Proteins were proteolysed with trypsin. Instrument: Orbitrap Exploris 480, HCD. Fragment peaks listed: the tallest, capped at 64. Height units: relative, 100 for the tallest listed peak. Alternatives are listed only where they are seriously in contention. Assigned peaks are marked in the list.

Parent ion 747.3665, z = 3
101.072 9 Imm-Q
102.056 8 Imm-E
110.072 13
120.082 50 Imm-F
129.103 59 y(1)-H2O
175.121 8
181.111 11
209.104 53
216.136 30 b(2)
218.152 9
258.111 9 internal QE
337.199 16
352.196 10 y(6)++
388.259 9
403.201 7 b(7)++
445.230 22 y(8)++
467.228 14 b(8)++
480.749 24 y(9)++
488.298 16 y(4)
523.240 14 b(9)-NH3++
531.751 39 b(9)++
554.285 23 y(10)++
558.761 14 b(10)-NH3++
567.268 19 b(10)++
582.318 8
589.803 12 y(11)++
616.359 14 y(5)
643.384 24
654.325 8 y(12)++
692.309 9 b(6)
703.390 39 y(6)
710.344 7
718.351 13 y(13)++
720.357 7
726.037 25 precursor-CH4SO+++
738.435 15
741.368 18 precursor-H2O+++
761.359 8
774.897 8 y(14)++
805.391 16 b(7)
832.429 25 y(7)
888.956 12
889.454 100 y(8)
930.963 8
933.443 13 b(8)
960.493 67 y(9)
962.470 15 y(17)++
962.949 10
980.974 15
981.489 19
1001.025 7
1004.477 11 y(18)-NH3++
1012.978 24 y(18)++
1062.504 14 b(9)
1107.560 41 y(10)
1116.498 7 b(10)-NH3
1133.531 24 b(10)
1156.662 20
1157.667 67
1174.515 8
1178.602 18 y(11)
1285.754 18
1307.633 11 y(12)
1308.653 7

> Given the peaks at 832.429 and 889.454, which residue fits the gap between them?
Measured gap 57.025 versus residue mass 57.021: a match to glycine (G).

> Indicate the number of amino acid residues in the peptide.
Length: 20 residues.

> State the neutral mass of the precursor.
From (m/z − 1.00728) × 3 we get 2239.078 Da.

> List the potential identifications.
SKTM[Oxidation]NNLQEAFAGESQANRK [99%]

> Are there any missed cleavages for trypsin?
Missed cleavage count: 2; located after K2 and R19.

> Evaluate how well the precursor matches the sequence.
Taking 747.3623 as the calculated m/z, the error equals +5.6 ppm.

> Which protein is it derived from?
Rubrerythrin (C3Y92_09105, A0A4P6HKD0, Solidesulfovibrio carbinolicus), residues 2 to 21.